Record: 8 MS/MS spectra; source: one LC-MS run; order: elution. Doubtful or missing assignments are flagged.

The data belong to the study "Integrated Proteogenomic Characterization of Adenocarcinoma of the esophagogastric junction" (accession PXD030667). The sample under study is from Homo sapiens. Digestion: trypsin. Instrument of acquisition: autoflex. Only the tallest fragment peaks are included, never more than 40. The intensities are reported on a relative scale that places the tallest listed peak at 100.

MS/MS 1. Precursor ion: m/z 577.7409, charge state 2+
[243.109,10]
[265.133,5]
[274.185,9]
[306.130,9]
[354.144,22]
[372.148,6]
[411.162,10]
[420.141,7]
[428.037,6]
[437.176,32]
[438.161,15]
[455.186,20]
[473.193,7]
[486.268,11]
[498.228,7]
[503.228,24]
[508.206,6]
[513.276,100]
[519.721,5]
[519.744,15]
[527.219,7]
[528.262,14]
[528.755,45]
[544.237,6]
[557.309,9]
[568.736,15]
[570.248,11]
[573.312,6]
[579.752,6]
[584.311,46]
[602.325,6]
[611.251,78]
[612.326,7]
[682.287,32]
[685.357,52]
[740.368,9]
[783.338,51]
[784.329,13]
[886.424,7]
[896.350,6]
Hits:
- EGGQTAPAS(ph)TR (uncertain)
- EGGQTAPAST(ph)R (outside chance)
The fragments leave the site open.
Fragment matches (first sequence): 611.251 y5; 306.130 y5^2+; 682.287 y6; 783.338 y7; 372.148 b4; 473.193 b5; 544.237 b6; 513.276 y5-98; 584.311 y6-98; 685.357 y7-98; 354.144 b4-18; 455.186 b5-18; 528.755 p-98^2+; 568.736 p-18^2+; 243.109 internal-GGQ

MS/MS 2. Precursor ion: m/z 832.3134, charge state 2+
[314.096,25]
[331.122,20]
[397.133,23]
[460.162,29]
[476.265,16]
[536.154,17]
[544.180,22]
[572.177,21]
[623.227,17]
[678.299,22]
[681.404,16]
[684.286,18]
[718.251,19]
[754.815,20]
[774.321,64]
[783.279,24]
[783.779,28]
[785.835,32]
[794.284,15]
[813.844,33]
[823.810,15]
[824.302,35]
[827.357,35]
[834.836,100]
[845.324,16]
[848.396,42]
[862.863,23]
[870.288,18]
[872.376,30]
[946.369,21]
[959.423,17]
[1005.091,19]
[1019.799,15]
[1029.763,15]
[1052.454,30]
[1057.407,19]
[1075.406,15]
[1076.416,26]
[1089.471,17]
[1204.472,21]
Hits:
- SNEEEETSDS(ph)SLEK (uncertain)
- SNEEEETS(ph)DSSLEK (outside chance)
- SNEEEETSDSS(ph)LEK (outside chance)
The fragments leave the site open.
Source protein: Supervillin (SVIL, O95425)
Fragment matches (first sequence): 476.265 y4; 845.324 y7; 946.369 y8; 1075.406 y9; 1204.472 y10; 331.122 b3; 460.162 b4; 718.251 b6; 848.396 y8-98; 1057.407 y9-18; 314.096 b3-17; 572.177 b5-17

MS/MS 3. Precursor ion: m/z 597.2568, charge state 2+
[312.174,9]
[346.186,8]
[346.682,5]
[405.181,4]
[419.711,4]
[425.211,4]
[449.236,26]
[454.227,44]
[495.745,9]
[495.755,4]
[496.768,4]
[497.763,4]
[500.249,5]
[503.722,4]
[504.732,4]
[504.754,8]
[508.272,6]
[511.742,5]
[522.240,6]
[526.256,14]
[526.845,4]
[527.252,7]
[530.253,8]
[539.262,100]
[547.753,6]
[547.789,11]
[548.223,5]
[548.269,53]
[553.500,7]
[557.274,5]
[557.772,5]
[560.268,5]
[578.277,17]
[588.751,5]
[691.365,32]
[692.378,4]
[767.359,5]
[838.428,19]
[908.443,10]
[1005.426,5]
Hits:
- STS(ph)FIEHHR (secure)
Monoisotopic mass: 1192.5026 Da; Share of listed intensity explained: 49%; Source protein: Zinc finger protein 90 homolog (ZFP90, Q8TF47); Order taken from the database: S1-T2, H8-R9
Fragment matches: 312.174 y2; 449.236 y3; 578.277 y4; 691.365 y5; 346.186 y5^2+; 838.428 y6; 419.711 y6^2+; 1005.426 y7; 560.268 y4-18; 454.227 y7-98^2+; 504.754 y8-98^2+; 405.181 b4-98; 548.269 p-98^2+; 588.751 p-17^2+

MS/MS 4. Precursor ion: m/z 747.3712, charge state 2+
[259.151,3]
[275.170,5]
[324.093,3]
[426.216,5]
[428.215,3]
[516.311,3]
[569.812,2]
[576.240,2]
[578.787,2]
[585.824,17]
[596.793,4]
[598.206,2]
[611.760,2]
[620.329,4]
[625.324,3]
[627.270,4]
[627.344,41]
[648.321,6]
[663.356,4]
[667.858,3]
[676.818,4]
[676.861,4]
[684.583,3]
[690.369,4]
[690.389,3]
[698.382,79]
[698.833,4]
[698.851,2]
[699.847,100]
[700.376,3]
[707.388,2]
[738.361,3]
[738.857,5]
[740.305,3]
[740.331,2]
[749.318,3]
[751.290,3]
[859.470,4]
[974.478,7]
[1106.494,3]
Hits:
- AAT(ph)PSKDINQLQK (secure)
Monoisotopic mass: 1492.7287 Da; Share of listed intensity explained: 44%; Source protein: Villin-like protein (VILL, O15195); Order taken from the database: A1-T3, P4-N9, Q10-L11, Q12-K13
Fragment matches: 275.170 y2; 516.311 y4; 585.824 y10^2+; 324.093 b3; 627.344 y11-98^2+; 625.324 b12-98^2+; 698.382 p-98^2+; 738.361 p-18^2+; 738.857 p-17^2+

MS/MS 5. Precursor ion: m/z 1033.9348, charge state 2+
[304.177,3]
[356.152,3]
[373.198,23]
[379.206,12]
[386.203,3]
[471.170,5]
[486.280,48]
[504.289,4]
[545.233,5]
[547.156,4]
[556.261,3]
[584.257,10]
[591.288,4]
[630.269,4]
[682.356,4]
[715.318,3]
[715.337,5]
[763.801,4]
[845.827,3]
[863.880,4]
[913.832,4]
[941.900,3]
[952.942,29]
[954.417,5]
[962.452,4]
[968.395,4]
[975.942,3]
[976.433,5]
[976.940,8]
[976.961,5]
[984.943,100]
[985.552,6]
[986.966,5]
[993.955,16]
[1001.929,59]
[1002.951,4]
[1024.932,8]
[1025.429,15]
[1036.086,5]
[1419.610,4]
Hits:
- RFS(ph)IPESGQGGTEM(ox)DGFR (probable)
Monoisotopic mass: 2065.8565 Da; Share of listed intensity explained: 66%; Source protein: Receptor-interacting serine/threonine-protein kinase 3 (RIPK3, Q9Y572); Order taken from the database: R1-F2, P5-G8, Q9-D15, G16-R18
Fragment matches: 379.206 y3; 304.177 b2; 471.170 b3; 584.257 b4; 954.417 b8; 968.395 y9-17; 1419.610 y14-64; 373.198 b3-98; 486.280 b4-98; 556.261 a4; 984.943 p-98^2+; 1001.929 p-64^2+; 1024.932 p-18^2+; 1025.429 p-17^2+

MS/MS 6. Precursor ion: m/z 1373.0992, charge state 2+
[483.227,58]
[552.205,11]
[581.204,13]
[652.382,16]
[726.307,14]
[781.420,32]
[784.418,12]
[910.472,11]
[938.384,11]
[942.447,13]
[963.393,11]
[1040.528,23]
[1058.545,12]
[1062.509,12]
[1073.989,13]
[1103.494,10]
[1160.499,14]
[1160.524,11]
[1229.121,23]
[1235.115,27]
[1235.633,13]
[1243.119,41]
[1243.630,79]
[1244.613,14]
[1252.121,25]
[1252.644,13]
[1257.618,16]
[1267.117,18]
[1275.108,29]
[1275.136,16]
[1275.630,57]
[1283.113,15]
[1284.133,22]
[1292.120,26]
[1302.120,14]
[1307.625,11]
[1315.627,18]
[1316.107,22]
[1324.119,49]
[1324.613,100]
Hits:
- RQES(ph)SS(ph)SLEM(ox)PSGVALEEGAHVLR (outside chance)
- RQES(ph)S(ph)SSLEM(ox)PSGVALEEGAHVLR (outside chance)
- RQES(ph)SSS(ph)LEM(ox)PSGVALEEGAHVLR (outside chance)
- RQES(ph)SSSLEM(ox)PS(ph)GVALEEGAHVLR (outside chance)
The fragments leave the site open.
Fragment matches (first sequence): 652.382 y6; 781.420 y7; 910.472 y8; 581.204 b4; 1073.989 y20-18^2+; 483.227 b4-98; 1324.119 p-98^2+; 1324.613 p-98^2+ iso1

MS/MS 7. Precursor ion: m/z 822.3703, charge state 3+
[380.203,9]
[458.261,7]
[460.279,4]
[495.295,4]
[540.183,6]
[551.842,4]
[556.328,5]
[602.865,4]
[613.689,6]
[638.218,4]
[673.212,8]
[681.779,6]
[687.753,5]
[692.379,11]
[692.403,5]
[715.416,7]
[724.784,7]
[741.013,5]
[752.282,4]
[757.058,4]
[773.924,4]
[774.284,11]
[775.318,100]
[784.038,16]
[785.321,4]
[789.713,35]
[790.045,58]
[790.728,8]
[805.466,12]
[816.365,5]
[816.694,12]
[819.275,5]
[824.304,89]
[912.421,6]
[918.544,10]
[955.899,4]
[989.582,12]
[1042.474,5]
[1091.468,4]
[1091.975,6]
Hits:
- RGPS(ph)PAC(cam)S(ph)DSSTLALIHSALHK (outside chance)
- RGPS(ph)PAC(cam)SDS(ph)STLALIHSALHK (outside chance)
- RGPS(ph)PAC(cam)SDSS(ph)TLALIHSALHK (outside chance)
- RGPS(ph)PAC(cam)SDSST(ph)LALIHSALHK (outside chance)
The fragments leave the site open.
Fragment matches (first sequence): 692.379 y6; 805.466 y7; 918.544 y8; 989.582 y9; 495.295 y9^2+; 551.842 y10^2+; 774.284 b14^2+; 955.899 b17^2+; 1091.468 b20^2+; 380.203 b4-98; 673.212 b12-18^2+; 1042.474 b20-98^2+; 789.713 p-98^3+; 816.365 p-18^3+; 816.694 p-17^3+; 790.045 p-98^3+ iso1; 1091.975 b20^2+ iso1

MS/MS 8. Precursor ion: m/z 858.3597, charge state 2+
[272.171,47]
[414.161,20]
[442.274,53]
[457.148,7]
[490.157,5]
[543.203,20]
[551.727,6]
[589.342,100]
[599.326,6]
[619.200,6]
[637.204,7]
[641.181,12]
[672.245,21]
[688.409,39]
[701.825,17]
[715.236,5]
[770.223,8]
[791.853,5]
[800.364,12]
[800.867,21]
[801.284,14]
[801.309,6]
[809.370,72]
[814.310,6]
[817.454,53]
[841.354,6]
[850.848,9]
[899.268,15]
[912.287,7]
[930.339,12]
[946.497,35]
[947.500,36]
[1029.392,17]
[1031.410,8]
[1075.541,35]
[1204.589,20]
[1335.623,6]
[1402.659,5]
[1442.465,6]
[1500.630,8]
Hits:
- SQS(ph)EEEEEVFGIPR (probable)
Monoisotopic mass: 1714.7087 Da; Share of listed intensity explained: 83%; Source protein: EF-hand calcium-binding domain-containing protein 4B (CRACR2A, Q9BSW2); Order taken from the database: S1-Q2, S3-E4, G11-I12, P13-R14
Fragment matches: 272.171 y2; 442.274 y4; 589.342 y5; 688.409 y6; 817.454 y7; 946.497 y8; 1075.541 y9; 1204.589 y10; 1500.630 y12; 641.181 b5; 770.223 b6; 899.268 b7; 1402.659 y12-98; 701.825 y12-98^2+; 414.161 b4-98; 543.203 b5-98; 672.245 b6-98; 801.284 b7-98; 930.339 b8-98; 1029.392 b9-98; 809.370 p-98^2+; 947.500 y8 iso1